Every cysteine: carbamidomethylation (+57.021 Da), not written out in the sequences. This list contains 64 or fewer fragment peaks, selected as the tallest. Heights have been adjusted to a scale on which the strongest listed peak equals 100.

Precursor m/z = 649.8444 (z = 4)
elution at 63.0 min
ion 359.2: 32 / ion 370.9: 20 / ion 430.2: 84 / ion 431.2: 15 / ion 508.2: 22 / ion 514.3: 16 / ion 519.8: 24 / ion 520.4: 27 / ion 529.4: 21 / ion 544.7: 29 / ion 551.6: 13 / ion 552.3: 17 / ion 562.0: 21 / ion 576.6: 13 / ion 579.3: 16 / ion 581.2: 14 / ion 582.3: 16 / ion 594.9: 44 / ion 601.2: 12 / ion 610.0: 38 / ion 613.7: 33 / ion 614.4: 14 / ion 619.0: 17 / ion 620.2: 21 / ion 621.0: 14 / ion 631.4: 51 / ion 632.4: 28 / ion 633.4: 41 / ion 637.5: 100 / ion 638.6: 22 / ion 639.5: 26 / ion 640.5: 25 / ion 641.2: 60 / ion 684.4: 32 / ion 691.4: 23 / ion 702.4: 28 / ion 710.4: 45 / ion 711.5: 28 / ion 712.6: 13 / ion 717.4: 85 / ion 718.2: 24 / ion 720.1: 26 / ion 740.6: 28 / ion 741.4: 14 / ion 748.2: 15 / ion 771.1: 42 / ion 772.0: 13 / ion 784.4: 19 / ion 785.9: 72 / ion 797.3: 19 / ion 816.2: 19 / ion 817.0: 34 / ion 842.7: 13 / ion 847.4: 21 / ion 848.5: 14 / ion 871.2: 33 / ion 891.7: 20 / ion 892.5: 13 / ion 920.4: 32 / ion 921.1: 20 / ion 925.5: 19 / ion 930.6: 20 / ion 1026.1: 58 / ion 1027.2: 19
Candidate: QIIEKDEGPFYTHLGAGPNVAAIR
Confidence: firm
Other candidates: -
Formula: C117H182N32O35; Calculated mass: 2595.3445 Da; Mass error: +1.5 ppm; Explained intensity: 21%; Protein: Methylcytosine dioxygenase TET2 (TET2, Q6N021); Protein positions: 1138-1161; Species: Homo sapiens
What each peak is: 359.2 y3, 430.2 y4, 529.4 y5, 740.6 y7, 370.9 y7(2+), 797.3 y8, 925.5 y10, 842.7 y16(2+), 871.2 y17(2+), 785.9 y22(3+), 431.2 y4 13C, 741.4 y7 13C

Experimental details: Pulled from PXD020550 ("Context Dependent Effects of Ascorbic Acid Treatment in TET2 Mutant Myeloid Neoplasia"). Sample from Homo sapiens. Proteolysis was carried out with trypsin. Peptides were fragmented with CID and the spectra were recorded on LTQ Orbitrap Elite. Fragment m/z values are accurate only to about 0.5.